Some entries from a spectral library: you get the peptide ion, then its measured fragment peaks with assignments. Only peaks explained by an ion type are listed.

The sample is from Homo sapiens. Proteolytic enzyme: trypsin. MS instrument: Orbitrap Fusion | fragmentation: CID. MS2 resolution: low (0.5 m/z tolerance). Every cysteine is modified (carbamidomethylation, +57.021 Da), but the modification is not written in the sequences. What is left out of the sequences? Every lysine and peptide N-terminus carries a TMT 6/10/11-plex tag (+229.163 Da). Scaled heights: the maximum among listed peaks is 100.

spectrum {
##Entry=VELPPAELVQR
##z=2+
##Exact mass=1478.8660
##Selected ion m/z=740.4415
mz         norm. int. annotation
301.2      6          a1
329.2      13         b1
430.3      6          a2
458.2      60         b2
459.4      4          b2 isotope
515.3      16         y4
543.3      8          a3
571.3      49         b3
572.4      6          b3 isotope
731.4      14         parent-H2O^2+
812.5      6          y7
891.5      6          y8-H2O
909.6      100        y8
965.7      17         b7
1022.7     32         y9
1078.7     5          b8
1151.7     24         y10
1152.7     5          y10 isotope
1177.6     9          b9
1305.7     6          b10
}
Confidence: 99%

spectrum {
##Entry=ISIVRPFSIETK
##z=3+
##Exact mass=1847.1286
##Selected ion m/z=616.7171
mz         norm. int. annotation
343.2      18         b1
376.2      12         y1
399.8      51         b5^2+
430.2      11         b2
477.2      53         y2 or y6^2+
525.3      15         b3-H2O
543.3      32         b3
606.3      76         y3
607.3      17         y3 isotope
610.7      44         parent-H2O^3+
642.4      11         b4
653.4      16         y9^2+
686.4      28         b10^2+
710.1      13         y10^2+
719.3      18         y4
753.6      100        y11^2+
806.5      12         y5
1050.6     43         y7
1051.5     17         y7 isotope
}
Confidence: 99%